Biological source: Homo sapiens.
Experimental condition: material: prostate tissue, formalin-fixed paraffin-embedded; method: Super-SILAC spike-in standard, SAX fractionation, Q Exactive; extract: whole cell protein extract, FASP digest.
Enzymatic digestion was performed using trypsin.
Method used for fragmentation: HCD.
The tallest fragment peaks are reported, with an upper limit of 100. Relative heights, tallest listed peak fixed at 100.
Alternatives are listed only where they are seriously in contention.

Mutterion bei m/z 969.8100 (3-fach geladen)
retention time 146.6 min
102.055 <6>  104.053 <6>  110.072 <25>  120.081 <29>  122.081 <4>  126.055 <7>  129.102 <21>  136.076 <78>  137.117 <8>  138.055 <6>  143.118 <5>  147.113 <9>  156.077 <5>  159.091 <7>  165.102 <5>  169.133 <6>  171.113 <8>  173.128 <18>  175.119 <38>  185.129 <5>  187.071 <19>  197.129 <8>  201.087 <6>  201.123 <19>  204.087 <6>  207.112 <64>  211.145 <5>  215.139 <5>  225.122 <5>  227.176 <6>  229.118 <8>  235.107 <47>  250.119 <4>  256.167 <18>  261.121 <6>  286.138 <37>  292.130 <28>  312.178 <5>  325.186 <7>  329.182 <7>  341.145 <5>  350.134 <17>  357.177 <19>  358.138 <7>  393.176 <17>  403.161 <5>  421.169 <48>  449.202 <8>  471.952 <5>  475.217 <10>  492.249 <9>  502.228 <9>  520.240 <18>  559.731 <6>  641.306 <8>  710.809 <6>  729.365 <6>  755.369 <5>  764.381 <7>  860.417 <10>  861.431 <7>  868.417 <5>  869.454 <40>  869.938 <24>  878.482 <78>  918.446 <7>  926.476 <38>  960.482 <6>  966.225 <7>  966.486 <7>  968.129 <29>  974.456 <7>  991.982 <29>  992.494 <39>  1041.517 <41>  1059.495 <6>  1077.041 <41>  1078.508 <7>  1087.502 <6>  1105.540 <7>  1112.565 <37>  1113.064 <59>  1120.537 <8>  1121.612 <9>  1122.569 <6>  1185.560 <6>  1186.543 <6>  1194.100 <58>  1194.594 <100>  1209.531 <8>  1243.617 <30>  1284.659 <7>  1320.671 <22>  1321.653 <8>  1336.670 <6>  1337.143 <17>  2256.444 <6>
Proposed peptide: AYGEVYAAVMNPINEYKDPENILHR via the M+1 peak (probable, 90%)
Modifications: none
Elemental formula: C130H196N34O40S
Theoretical neutral mass: 2905.4069 Da
Cleavages seen: 16 of 24
From protein: Conserved oligomeric Golgi complex subunit 6 (COG6, Q9Y2V7)
Species: Homo sapiens
Observed mass: 2906.408 Da (M+1 peak)
Fragment assignments: 102.055 is immonium E; 104.053 is immonium M; 110.072 is immonium H; 136.076 is immonium Y; 143.118 is int AV-CO; 171.113 is int AV; 175.119 is y1+; 187.071 is int GE; 201.123 is int EV-CO; 207.112 is a2+; 211.145 is int PI; 227.176 is int IL; 229.118 is int EV; 235.107 is b2+; 286.138 is int GEV; 292.130 is b3+; 312.178 is y2+; 325.186 is int NPI; 341.145 is int PEN; 350.134 is int YGE; 357.177 is int INE; 393.176 is a4+; 403.161 is b4-H2O+; 421.169 is b4+; 449.202 is int YGEV; 502.228 is b5-H2O+; 520.240 is b5+; 755.369 is y12-H2O++; 764.381 is y12++; 869.454 is y14++; 878.482 is y7+; 926.476 is y15++; 991.982 is y16++; 1041.517 is y17++; 1077.041 is y18++; 1112.565 is y19++; 1113.064 is y19++ iso1; 1121.612 is y9+; 1185.560 is y20-NH3++; 1194.100 is y20++; 1194.594 is y20++ iso1; 1243.617 is y21++; 1284.659 is y10+; 1336.670 is y23++